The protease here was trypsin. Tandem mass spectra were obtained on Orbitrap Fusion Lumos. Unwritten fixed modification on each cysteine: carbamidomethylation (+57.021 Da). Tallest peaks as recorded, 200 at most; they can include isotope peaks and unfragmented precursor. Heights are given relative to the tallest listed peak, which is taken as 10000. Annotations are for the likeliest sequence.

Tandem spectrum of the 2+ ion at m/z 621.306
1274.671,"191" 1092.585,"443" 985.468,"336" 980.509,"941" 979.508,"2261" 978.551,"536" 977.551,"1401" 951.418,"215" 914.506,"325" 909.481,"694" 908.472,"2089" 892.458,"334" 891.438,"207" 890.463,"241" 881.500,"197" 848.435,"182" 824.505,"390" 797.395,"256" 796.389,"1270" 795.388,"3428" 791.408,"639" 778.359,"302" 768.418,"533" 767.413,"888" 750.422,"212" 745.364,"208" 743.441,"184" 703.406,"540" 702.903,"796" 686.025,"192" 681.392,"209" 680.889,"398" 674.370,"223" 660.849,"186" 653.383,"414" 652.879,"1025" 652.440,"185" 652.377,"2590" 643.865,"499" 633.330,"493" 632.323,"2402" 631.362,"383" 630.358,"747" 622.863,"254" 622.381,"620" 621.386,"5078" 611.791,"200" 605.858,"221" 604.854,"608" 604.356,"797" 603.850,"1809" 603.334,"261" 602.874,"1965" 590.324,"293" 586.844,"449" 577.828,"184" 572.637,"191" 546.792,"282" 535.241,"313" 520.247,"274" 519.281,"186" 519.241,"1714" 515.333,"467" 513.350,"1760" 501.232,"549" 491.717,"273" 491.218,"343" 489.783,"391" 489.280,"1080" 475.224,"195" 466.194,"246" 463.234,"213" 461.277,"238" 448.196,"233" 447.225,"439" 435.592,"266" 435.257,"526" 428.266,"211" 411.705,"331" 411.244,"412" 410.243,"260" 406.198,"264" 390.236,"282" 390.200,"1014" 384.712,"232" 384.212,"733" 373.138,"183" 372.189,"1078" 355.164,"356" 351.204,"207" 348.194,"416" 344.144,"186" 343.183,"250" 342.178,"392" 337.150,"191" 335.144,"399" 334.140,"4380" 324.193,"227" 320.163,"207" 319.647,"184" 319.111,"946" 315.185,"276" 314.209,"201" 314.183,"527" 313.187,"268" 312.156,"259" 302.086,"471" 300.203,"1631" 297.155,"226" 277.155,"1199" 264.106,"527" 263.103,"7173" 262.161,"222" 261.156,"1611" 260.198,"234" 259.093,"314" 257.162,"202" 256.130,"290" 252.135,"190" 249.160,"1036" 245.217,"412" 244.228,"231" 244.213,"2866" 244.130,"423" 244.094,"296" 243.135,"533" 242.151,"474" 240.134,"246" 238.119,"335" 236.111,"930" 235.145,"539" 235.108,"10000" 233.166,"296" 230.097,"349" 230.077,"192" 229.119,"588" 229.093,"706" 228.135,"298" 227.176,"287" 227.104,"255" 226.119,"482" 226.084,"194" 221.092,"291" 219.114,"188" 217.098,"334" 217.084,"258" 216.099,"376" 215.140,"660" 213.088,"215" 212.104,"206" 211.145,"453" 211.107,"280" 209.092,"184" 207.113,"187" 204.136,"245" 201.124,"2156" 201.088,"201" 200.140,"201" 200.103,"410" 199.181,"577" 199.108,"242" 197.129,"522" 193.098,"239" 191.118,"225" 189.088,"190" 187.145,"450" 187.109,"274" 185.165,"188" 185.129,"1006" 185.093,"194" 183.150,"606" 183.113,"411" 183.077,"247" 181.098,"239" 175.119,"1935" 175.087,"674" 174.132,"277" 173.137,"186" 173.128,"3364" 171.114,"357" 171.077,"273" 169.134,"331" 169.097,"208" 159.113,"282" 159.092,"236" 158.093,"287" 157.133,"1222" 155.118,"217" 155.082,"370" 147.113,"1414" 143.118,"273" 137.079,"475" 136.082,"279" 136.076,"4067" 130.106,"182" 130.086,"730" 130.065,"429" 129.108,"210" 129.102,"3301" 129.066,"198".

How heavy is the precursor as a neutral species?
First m/z − 1.00728, then × 2: 1240.597 Da.

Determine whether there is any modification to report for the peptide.
Negative.

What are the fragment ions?
129.102	y1-H2O+
130.086	y1-NH3+
136.076	Y immonium
137.079	Y immonium M+1
147.113	y1+
157.133	int AL-CO
185.129	int AL
191.118	int FA-CO
215.140	int LE-CO
216.099	int EN-CO
219.114	int FA
226.084	int EN-H2O
235.108	a2+
236.111	a2+ M+1
243.135	int LE
244.094	int EN
244.130	y2-NH3+
249.160	int LY-CO
259.093	int EE
261.156	y2+
262.161	y2+ M+1
263.103	b2+
264.106	b2+ M+1
277.155	int LY
334.140	b3+
335.144	b3+ M+1
348.194	int ALY
372.189	y3-H2O+
373.138	int EEN
390.200	y3+
390.236	int LYL
406.198	int YLE
447.225	b4+
461.277	int ALYL
501.232	y4-H2O+
519.241	y4+
519.281	int LYLE
520.247	y4+ M+1
535.241	int YLEE
632.323	y5+
633.330	y5+ M+1
778.359	y6-NH3+
795.388	y6+
796.389	y6+ M+1
797.395	y6+ M+2
890.463	y7-H2O+
891.438	y7-NH3+
908.472	y7+
909.481	y7+ M+1
979.508	y8+
980.509	y8+ M+1

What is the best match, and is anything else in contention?
DFALYLEENK (very strong, 99%)